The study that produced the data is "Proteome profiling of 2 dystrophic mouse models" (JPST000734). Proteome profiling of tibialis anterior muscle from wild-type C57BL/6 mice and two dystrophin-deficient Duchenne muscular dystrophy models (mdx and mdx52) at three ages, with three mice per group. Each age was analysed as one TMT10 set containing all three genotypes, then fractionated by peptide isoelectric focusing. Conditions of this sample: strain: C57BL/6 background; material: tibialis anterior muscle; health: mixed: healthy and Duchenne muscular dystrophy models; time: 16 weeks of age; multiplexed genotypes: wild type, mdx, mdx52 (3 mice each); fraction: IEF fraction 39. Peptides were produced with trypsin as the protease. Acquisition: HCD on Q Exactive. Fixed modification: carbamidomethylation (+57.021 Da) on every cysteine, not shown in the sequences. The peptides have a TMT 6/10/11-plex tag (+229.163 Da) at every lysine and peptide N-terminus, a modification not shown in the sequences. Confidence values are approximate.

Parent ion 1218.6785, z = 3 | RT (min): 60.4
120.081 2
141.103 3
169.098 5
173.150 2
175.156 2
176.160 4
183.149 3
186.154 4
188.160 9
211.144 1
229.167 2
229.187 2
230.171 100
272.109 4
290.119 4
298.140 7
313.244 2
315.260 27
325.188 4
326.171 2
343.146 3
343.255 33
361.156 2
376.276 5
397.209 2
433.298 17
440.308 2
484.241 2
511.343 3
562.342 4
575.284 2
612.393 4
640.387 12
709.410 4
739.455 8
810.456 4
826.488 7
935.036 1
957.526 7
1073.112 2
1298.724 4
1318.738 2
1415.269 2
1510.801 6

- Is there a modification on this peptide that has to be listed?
  No.

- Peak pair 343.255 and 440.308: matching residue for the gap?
  The residue mass of proline (P) is 97.053, which matches the gap of 97.053.

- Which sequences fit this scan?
  LPAEVSPINYSLCLKPDLLDFTFEGK (confidence 0.99)

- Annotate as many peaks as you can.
  230.17 cleaved tag, 343.26 b1, 315.26 a1, 433.30 y2, 640.39 b4, 739.46 b5, 957.53 y6, 298.14 internal PAE, 826.49 b6, 1510.80 y11, 376.28 y1, 169.10 internal PA, 709.41 y4, 562.34 y3, 325.19 internal PIN, 612.39 a4, 1298.72 y9, 810.46 y5, 141.10 internal PA-CO, 343.15 internal SLC-H2O, 511.34 b3, 183.15 internal PI-CO, 484.24 internal PAEVS, 361.16 internal SLC, 397.21 internal PAEV, 120.08 Imm-F, 575.28 internal PINYS, 326.17 internal PDL, 440.31 b2, 211.14 internal PI

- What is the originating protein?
  Puromycin-sensitive aminopeptidase (Npepps, Q11011), residues 55 to 80.